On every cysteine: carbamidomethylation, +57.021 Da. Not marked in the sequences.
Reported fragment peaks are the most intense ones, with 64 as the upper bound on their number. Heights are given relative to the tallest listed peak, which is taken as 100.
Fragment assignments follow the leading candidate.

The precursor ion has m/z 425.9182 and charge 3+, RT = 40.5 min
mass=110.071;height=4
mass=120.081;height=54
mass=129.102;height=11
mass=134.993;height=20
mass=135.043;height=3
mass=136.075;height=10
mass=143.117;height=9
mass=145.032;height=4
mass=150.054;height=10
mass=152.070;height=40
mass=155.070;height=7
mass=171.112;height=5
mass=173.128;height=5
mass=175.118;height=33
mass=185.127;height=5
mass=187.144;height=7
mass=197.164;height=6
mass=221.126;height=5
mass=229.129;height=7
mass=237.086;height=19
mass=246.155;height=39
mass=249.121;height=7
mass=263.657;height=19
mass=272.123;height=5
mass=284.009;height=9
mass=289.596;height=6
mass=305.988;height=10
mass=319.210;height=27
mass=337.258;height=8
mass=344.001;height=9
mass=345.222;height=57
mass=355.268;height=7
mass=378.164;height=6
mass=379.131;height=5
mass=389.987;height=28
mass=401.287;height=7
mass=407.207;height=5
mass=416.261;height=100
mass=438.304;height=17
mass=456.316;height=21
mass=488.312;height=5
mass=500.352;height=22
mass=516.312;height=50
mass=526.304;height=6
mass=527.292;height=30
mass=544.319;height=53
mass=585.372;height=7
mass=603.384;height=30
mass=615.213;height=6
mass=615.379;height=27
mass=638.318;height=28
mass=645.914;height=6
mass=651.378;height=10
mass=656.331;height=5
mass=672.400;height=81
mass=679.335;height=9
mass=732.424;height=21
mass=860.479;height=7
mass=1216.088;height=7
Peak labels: 120.081 -> immonium F; 143.117 -> int AV-CO; 171.112 -> int AV; 175.118 -> y1; 221.126 -> int TF-CO; 229.129 -> y2-NH3; 246.155 -> y2; 249.121 -> int TF; 337.258 -> b3-H2O; 345.222 -> y3; 355.268 -> b3; 378.164 -> int TFE; 416.261 -> y4; 438.304 -> b4-H2O; 456.316 -> b4; 527.292 -> y5-NH3; 544.319 -> y5; 585.372 -> b5-H2O; 603.384 -> b5; 656.331 -> y6-NH3; 732.424 -> b6; 860.479 -> b7
Top candidate: KILTFEQAVAR
Reliability: 99%
Modified residues: none | Molecular formula: C58H98N16O16 | Monoisotopic mass: 1274.7347 Da | Precursor mass error: -1.5 ppm | Protein: TATA box-binding protein-associated factor RNA polymerase I subunit D (TAF1D, Q9H5J8) | Taxon: Homo sapiens | Measured neutral mass: 1274.733 Da | Stretches of unproven order: K1-L3

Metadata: Derived from Homo sapiens. Cleaved with trypsin. Ion dissociation was performed by HCD.